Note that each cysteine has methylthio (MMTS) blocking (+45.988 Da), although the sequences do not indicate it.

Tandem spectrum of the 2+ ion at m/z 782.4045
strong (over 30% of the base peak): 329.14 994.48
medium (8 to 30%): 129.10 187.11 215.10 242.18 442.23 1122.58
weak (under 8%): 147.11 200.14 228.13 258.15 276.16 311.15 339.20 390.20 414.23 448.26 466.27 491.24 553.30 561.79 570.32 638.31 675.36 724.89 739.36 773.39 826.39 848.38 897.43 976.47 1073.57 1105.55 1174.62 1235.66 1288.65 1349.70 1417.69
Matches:
#1 DVNLKPASTFTNEK (very high)
Modified residues: none | Theoretical neutral mass: 1562.7940 Da | Precursor mass error: +0.3 ppm | Explained intensity: 94% | Observed mass: 1562.794 Da | Specificity: one end was not made by the enzyme
Fragment ions: 129.10 (y1-18), 147.11 (y1), 187.11 (a2), 200.14 (internal NL-28), 215.10 (b2), 228.13 (internal NL), 258.15 (y2-18), 276.16 (y2), 329.14 (b3), 390.20 (y3), 414.23 (a4), 442.23 (b4), 491.24 (y4), 553.30 (b5-17), 561.79 (y10(2+)), 570.32 (b5), 638.31 (y5), 675.36 (y12(2+)), 724.89 (y13(2+)), 739.36 (y6), 773.39 (prec-18(2+)), 826.39 (y7), 897.43 (y8), 976.47 (y9-18), 994.48 (y9), 1073.57 (b10), 1105.55 (y10-17), 1122.58 (y10), 1174.62 (b11), 1235.66 (y11), 1288.65 (b12), 1349.70 (y12), 1417.69 (b13)

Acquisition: The analysed material came from Paramecium triaurelia. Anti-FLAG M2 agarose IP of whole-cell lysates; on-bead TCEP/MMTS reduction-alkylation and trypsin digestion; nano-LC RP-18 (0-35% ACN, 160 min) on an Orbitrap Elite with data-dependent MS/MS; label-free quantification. Conditions of this sample: strain: 51; material: whole cells; time: about 1.5 h before onset of autogamy; extract: anti-FLAG immunoprecipitation. The digestion used trypsin. The instrument in this experiment was LTQ Orbitrap Elite.